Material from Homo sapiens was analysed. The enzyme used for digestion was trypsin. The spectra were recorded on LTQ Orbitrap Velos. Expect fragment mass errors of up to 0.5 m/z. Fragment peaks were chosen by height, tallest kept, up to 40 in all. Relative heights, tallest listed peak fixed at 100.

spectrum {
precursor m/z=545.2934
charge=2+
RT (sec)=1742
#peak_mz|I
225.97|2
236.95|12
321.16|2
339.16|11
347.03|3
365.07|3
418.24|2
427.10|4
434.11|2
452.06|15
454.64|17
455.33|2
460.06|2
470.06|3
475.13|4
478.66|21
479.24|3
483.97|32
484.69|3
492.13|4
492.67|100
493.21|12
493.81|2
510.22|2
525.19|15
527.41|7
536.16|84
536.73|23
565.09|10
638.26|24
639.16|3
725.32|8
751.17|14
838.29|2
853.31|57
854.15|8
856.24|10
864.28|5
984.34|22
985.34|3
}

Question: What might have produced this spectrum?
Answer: KPIWLSQMS [near certain]

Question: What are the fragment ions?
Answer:
225.97	b2+
236.95	y2+
321.16	b3-H2O+
339.16	b3+
347.03	y3-H2O+
365.07	y3+
427.10	b7++
434.11	y4-H2O+
452.06	y4+
492.67	b8++
525.19	b4+
536.16	p-H2O++
565.09	y5+
638.26	b5+
639.16	b5+ M+1
725.32	b6+
751.17	y6+
853.31	b7+
854.15	b7+ M+1
864.28	y7+
984.34	b8+
985.34	b8+ M+1